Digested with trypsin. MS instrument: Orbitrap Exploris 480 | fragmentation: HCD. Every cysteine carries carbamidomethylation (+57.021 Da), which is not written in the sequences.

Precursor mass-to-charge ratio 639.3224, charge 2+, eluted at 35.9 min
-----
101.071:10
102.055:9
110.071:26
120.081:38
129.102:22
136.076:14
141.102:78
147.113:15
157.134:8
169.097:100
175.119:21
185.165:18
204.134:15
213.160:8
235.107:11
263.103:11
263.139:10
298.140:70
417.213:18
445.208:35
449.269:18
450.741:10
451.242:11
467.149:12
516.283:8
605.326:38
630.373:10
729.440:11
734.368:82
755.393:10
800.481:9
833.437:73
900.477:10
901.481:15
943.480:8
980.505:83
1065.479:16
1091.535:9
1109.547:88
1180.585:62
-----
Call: PAEFVESELTR
Certainty: 0.99
Modifications: none | Matched intensity: 72% | Bonds covered: 7 of 10 | Order taken from the database: S7-T10
Peak annotations: E immonium 102.06, F immonium 120.08, a2+ 141.10, b2+ 169.10, y1+ 175.12, b3+ 298.14, a4+ 417.21, b4+ 445.21, y5+ 605.33, y6+ 734.37, y7+ 833.44, y8+ 980.51, y9-H2O+ 1091.54, y9+ 1109.55, y10+ 1180.59